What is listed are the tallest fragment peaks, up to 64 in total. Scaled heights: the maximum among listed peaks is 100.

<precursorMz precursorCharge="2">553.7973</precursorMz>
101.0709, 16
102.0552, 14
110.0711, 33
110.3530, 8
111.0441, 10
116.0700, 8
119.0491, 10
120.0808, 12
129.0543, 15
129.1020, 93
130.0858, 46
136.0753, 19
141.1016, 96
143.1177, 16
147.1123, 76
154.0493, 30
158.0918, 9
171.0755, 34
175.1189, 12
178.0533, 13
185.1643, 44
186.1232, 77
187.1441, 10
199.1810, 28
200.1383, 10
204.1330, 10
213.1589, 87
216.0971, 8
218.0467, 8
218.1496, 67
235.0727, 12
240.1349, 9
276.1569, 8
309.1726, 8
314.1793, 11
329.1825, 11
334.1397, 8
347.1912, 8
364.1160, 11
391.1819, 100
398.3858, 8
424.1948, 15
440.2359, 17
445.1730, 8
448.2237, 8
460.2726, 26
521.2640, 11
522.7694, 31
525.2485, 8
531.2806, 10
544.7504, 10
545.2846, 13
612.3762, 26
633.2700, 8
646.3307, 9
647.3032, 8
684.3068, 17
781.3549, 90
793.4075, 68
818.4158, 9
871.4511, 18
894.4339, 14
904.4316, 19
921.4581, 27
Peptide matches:
  [Carbamidomethyl]-KQFADLEAK (medium, 75%)
  K[Carbamidomethyl]QFADLEAK (very low, 15%)
Protein: Myosin-2 heavy chain (mhcA, P08799) | Protein's organism: Dictyostelium discoideum | Precursor neutral mass: 1105.580 Da
Ion assignments (first sequence): 101.0709 -> immonium Q, 102.0552 -> immonium E, 120.0808 -> immonium F, 129.1020 -> y1-H2O, 130.0858 -> y1-NH3, 147.1123 -> y1, 186.1232 -> b1, 200.1383 -> y2-H2O, 218.1496 -> y2, 314.1793 -> b2, 329.1825 -> y3-H2O, 334.1397 -> internal-FAD, 347.1912 -> y3, 460.2726 -> y4, 545.2846 -> precursor-NH3++, 646.3307 -> y6, 647.3032 -> b5, 793.4075 -> y7, 904.4316 -> y8-NH3, 921.4581 -> y8

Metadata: Species in the dataset: Dictyostelium discoideum and Salmonella enterica subsp. enterica serovar Typhimurium str. 14028S. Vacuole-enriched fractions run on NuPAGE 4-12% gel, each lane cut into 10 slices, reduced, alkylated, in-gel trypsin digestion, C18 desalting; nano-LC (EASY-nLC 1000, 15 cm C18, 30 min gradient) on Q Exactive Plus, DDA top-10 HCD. Sample details: fraction: gel slice 3. The proteins underwent trypsin digestion. Precursor fragmentation: HCD.